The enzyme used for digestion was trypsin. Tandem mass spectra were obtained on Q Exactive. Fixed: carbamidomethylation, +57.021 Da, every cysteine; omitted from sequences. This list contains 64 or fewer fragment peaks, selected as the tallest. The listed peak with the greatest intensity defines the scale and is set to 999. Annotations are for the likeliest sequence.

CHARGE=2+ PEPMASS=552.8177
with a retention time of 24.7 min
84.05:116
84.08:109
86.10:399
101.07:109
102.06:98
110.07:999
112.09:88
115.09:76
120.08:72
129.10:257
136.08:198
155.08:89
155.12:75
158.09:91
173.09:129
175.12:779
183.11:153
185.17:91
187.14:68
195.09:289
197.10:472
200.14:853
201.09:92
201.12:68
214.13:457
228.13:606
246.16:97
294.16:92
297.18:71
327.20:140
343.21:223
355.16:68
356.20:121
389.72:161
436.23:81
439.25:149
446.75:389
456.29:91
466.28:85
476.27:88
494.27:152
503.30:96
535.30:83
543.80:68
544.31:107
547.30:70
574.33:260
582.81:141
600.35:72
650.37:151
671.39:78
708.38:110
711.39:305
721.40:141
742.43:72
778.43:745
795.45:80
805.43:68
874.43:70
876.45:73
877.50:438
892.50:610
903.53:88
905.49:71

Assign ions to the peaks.
L/I immonium	86.10
H immonium	110.07
R-NH3 immonium	112.09
y1-NH3	158.09
y1	175.12
a2	200.14
b2	228.13
y2	246.16
y5(2+)	297.18
b3	327.20
y3	343.21
y8(2+)	389.72
y9(2+)	439.25
y4	456.29
b6-H2O	494.27
parent-NH3(2+)	544.31
y6	650.37
y8	778.43
y9	877.50

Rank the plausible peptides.
1. NLVGAGHLPAR [99%]
Further peaks fit a co-eluting peptide: HGVVTPEQVHASLQR, 3+, precursor 553.30. Ions: b2 195.09, b3 294.16, y4 503.30, y5 574.33, y6 711.39